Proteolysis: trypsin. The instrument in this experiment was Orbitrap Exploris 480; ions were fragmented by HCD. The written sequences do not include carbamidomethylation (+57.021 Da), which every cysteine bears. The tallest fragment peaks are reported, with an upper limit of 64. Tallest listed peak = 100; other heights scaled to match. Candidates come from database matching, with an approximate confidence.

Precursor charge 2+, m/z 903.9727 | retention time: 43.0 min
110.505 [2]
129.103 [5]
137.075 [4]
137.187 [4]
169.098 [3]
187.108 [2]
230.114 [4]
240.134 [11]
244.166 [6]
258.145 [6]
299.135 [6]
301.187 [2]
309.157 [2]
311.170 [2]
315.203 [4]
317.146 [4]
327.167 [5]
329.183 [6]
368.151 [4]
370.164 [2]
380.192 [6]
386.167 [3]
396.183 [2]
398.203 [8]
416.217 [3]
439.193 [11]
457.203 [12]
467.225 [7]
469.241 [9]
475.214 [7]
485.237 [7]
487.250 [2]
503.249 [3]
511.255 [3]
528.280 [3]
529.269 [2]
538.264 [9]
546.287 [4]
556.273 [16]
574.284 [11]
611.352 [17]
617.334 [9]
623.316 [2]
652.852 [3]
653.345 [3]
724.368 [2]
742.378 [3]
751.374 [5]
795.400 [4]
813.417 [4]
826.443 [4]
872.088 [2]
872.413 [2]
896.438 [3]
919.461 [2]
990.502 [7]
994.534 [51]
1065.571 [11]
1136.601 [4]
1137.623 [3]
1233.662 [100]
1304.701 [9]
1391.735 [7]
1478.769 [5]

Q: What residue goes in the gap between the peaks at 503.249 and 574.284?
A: The gap amounts to 71.035; the matching residue is alanine (A) at residue mass 71.037.

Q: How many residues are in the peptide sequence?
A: Peptide length = 20 residues.

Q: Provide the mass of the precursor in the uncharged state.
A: (m/z − 1.00728) × 2 = 1805.931 Da.

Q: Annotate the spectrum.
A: 244.17 = y2, 315.20 = y3, 611.35 = y6, 826.44 = y8, 994.53 = y10, 1065.57 = y11, 1136.60 = y12, 1233.66 = y13, 617.33 = y13++, 1304.70 = y14, 652.85 = y14++, 1391.74 = y15, 1478.77 = y16, 187.11 = b2, 258.15 = b3, 329.18 = b4, 416.22 = b5, 503.25 = b6, 574.28 = b7, 742.38 = b9, 813.42 = b10, 129.10 = y1-H2O, 169.10 = b2-H2O, 240.13 = b3-H2O, 311.17 = b4-H2O, 398.20 = b5-H2O, 485.24 = b6-H2O, 556.27 = b7-H2O, 724.37 = b9-H2O, 795.40 = b10-H2O, 301.19 = a4, 546.29 = a7, 230.11 = int SAA, 317.15 = int SAAS, 327.17 = int SAPA

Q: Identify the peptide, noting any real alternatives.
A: VSAASSAPAAPASQPAQAPK (confidence 99%)

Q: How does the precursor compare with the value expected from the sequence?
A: The error is +2.0 ppm, given a calculated m/z of 903.9709.